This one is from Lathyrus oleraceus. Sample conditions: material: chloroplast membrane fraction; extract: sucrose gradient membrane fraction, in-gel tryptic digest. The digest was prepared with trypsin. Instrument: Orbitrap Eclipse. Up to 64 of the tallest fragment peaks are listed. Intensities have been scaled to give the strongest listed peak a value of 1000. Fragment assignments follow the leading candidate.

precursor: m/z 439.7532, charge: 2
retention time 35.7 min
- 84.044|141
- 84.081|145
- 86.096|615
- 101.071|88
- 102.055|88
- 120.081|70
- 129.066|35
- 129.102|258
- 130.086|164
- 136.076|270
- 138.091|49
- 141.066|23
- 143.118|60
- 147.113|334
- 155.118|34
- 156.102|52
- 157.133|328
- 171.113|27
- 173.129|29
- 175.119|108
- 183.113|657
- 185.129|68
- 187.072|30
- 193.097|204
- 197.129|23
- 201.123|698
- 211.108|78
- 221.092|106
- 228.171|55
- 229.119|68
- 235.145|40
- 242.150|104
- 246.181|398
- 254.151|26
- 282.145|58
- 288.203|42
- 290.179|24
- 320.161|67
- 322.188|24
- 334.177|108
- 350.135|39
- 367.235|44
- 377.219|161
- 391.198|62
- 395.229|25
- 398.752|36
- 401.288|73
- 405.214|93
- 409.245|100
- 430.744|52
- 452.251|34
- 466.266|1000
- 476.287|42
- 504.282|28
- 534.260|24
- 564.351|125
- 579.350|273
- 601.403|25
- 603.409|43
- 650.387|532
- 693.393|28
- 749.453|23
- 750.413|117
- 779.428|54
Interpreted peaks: {"84.04": "imm. E-H2O", "84.08": "imm. K-NH3", "86.10": "imm. L/I", "102.06": "a1", "129.10": "y1-H2O", "130.09": "y1-NH3", "136.08": "imm. Y", "143.12": "internal-VA-CO", "147.11": "y1", "157.13": "internal-AI-CO", "171.11": "internal-VA", "185.13": "internal-AI", "193.10": "internal-GY-CO", "201.12": "a2", "211.11": "b2-H2O", "221.09": "internal-GY", "228.17": "y2-H2O", "229.12": "b2", "242.15": "internal-AIG", "246.18": "y2", "282.15": "b3-H2O", "290.18": "y5++", "320.16": "internal-GYV", "334.18": "internal-IGY", "395.23": "b4-H2O", "405.21": "internal-AIGY", "409.25": "y3", "430.74": "precursor-H2O++", "452.25": "b5-H2O", "466.27": "y4", "579.35": "y5", "650.39": "y6", "749.45": "y7"}
Top hit: EVAIGYVK, probability 99%
Modifications: none; Chemical formula: C41H67N9O12; Precursor mass error: +1.1 ppm; Bonds covered: 7 of 7; Protein: RCK N-terminal domain-containing protein (KIW84_063574, A0A9D4W978); Taxon: Pisum sativum
Probable co-eluting peptide: GAGEYLIR, charge 2, m/z 439.74; its peaks: b2 129.07, y1 175.12, y2 288.20, y3 401.29, y4 564.35, y5 693.39, y6 750.41